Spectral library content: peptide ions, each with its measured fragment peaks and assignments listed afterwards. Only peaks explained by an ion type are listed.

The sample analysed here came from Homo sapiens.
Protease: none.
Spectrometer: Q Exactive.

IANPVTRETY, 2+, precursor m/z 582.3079
865.44 : 100 <y7> / 979.48 : 25 <y8> / 669.32 : 22 <y5> / 1050.52 : 16 <y9> / 185.13 : 12 <b2> / 182.08 : 11 <y1> / 768.39 : 11 <y6> / 136.08 : 10 <immonium Y> / 157.13 : 7 <a2> / 299.17 : 5 <b3>
568.27 : 2 <y4> / 490.25 : 2 <y8++> / 481.74 : 2 <y8-NH3++> / 684.37 : 2 <internal PVTRET> / 961.47 : 2 <y8-H2O>
Assignment confidence: 0.99

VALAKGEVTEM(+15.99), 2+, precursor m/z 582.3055
166.05 : 100 <y1> / 993.50 : 50 <y9> / 277.08 : 44 <y2-H2O> / 171.11 : 31 <b2> / 880.41 : 29 <y8> / 143.12 : 28 <a2> / 809.37 : 26 <y7> / 284.20 : 22 <b3> / 669.40 : 22 <b7> / 768.46 : 19 <b8>
295.10 : 18 <y2> / 1064.52 : 17 <y10> / 396.14 : 16 <y3> / 387.19 : 15 <internal GEVT> / 862.40 : 14 <y8-H2O> / 355.23 : 14 <b4> / 851.50 : 12 <b9-H2O> / 998.55 : 12 <b10> / 791.36 : 11 <y7-H2O> / 929.49 : 9 <y9-CH4SO>
681.27 : 9 <y6> / 550.30 : 9 <prec-CH4SO++> / 200.14 : 7 <internal AK> / 185.13 : 6 <internal AL> / 157.13 : 6 <internal AL-CO>
Assignment confidence: 0.99